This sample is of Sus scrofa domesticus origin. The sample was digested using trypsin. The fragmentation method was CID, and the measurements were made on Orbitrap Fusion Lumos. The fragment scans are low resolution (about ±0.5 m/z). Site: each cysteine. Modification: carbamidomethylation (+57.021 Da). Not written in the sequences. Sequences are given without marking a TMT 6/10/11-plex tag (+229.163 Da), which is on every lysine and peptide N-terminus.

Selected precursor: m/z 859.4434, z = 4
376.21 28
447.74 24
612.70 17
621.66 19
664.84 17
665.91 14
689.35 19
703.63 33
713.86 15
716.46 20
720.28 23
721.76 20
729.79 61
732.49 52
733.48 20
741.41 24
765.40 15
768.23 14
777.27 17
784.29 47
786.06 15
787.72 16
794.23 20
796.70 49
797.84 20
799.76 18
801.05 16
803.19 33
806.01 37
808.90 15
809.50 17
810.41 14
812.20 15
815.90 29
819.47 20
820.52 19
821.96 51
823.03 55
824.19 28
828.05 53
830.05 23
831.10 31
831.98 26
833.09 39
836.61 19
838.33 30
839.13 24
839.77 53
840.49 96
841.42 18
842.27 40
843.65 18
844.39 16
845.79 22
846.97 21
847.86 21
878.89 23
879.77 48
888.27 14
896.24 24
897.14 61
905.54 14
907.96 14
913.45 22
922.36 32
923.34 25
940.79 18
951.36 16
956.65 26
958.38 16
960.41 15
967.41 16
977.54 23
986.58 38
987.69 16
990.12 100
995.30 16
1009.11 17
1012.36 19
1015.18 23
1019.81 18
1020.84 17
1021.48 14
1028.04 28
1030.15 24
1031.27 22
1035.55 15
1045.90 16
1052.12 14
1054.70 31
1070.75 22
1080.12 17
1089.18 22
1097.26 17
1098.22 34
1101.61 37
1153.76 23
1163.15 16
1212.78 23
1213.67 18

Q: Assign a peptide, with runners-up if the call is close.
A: LHSMLTVTESEWLSQSVFTCQVEHK [99%]

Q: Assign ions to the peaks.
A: 376.21 = y1+, 732.49 = y10++ or y16+++, 741.41 = y4+, 796.70 = y11++, 839.77 = y12++, 878.89 = b13++, 922.36 = b14++, 986.58 = b15++, 1030.15 = b16++, 1212.78 = y18++

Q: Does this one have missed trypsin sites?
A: None present.

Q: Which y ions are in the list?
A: y1, y4, y11, y12 and y18.